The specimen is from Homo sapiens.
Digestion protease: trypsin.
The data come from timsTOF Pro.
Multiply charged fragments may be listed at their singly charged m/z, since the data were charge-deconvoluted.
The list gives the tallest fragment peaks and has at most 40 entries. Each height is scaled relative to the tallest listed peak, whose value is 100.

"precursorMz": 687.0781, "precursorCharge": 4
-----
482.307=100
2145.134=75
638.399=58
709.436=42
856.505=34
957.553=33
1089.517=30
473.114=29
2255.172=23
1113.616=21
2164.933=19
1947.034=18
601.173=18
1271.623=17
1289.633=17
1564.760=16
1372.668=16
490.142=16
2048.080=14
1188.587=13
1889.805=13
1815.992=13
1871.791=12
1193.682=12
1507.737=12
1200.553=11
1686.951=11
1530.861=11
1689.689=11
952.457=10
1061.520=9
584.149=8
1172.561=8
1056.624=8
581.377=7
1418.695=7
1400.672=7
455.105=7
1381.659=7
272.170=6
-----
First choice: C[+119.0041]SYQPTMEGVHTVHVTFAGVPIPR (85%)
Mods: cysteinylation on C1 | Elemental formula: C120H185N33O35S3 | Cleavages seen: 16 of 23 | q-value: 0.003 | Residues whose order the peaks leave open: C1-Y3, G9-V10, H11-V13, P21-I22, P23-R24
Peaks accounted for: y2 = 272.170; b3-H2O = 455.105; b3 = 473.114; y4 = 482.307; y5 = 581.377; b4-NH3 = 584.149; b4 = 601.173; y6 = 638.399; y7 = 709.436; y8 = 856.505; y9 = 957.553; y10 = 1056.624; y11 = 1193.682; y14 = 1530.861; y16 = 1686.951; b14 = 1689.689; y17 = 1815.992; b16-H2O = 1871.791; b16 = 1889.805; y18 = 1947.034; y19 = 2048.080; y20 = 2145.134; b19 = 2164.933; y21-H2O = 2255.172